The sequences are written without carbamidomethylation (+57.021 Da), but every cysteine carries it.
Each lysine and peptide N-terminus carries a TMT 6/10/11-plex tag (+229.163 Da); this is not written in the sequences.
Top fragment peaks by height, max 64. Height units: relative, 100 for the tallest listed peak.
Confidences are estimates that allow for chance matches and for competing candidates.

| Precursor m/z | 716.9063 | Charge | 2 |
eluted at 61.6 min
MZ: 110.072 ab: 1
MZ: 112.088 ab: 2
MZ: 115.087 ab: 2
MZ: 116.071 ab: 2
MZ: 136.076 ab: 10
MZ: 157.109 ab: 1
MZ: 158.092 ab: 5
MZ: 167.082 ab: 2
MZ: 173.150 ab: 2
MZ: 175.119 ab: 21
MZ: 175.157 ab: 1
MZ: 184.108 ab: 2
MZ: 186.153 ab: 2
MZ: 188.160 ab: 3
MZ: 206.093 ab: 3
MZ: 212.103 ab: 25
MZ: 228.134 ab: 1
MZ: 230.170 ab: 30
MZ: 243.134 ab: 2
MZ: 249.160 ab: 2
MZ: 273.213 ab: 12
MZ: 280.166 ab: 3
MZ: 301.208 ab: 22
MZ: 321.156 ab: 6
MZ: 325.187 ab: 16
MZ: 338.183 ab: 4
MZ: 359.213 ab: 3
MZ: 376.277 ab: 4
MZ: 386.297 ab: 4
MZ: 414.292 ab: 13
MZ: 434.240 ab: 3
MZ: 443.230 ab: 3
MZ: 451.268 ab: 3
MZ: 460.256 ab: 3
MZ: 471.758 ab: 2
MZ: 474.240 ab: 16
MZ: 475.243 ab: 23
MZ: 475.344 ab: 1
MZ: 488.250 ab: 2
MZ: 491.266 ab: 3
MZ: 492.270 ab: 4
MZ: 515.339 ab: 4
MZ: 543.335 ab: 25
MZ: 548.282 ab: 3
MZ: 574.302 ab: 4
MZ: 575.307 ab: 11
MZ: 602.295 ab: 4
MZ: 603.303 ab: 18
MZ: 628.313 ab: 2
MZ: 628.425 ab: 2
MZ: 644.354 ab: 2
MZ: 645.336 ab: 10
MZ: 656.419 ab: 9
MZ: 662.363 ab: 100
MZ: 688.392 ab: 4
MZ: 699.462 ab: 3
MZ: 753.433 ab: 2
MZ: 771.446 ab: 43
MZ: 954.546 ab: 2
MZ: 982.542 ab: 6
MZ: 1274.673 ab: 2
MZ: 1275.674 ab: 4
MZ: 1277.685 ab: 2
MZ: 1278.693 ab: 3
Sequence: ALELDPNLYR (almost certain, 99%)
Mods: only the fixed ones
Formula: C62[13C]4H106N15[15N]O19
Matched intensity: 73%
Backbone bonds with an ion: 8 of 9
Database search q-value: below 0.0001
Measured neutral mass: 1431.798 Da
Order not fixed by the main ion series: P6-N7
Ion assignments: y1 175.119, y2 338.183, y3 451.268, y5 662.363, b1 301.208, b2 414.292, b3 543.335, b4 656.419, b5 771.446, b7 982.542, y1-H2O 157.109, y1-NH3 158.092, y2-NH3 321.156, y3-NH3 434.240, y4-NH3 548.282, y5-NH3 645.336, b5-H2O 753.433, a1 273.213, a2 386.297, a3 515.339, a4 628.425, a7 954.546, internal-PN-CO 184.108, internal-PN 212.103, internal-NL 228.134, internal-LE 243.134, internal-PNL 325.187, internal-PNLY 488.250, immonium R-NH3 112.088, immonium Y 136.076, whole tag 230.170

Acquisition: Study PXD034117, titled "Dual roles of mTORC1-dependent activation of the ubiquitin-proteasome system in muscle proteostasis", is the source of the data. Taxon: Mus musculus. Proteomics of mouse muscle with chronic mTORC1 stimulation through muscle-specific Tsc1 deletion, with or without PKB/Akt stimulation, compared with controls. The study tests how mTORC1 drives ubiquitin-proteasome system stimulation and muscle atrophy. Protease used: trypsin. Mass spectrometer used: Q Exactive HF.